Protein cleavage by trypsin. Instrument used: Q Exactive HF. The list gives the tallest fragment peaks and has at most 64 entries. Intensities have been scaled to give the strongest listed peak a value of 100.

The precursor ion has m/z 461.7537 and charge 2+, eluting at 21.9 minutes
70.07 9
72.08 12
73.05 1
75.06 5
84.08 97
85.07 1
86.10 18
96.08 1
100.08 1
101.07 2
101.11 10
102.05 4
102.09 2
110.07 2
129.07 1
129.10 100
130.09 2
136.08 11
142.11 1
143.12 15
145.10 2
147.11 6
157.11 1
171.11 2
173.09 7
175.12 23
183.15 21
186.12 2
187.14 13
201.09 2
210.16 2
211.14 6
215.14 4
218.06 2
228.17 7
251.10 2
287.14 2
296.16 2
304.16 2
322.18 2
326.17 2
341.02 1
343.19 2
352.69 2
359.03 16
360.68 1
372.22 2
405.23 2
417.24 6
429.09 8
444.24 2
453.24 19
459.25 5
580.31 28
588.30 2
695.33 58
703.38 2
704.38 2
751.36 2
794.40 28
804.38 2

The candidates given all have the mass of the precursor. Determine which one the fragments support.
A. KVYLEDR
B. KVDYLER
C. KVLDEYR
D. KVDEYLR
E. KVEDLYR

B
Matched b and y fragment ions: 4 for A, 8 for B, 4 for C, 6 for D and 4 for E.

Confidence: 99%
Peak labels: 72.08: imm V | 84.08: imm K-NH3 | 86.10: imm L/I | 101.11: a(1) | 102.05: imm E | 136.08: imm Y | 157.11: y(1)-H2O | 175.12: y(1) | 210.16: b(2)-H2O | 211.14: b(2)-NH3 | 228.17: b(2) | 287.14: y(2)-NH3 | 304.16: y(2) | 326.17: b(3)-NH3 | 343.19: b(3) | 417.24: y(3) | 453.24: precursor-NH3 2+ | 580.31: y(4) | 695.33: y(5) | 794.40: y(6)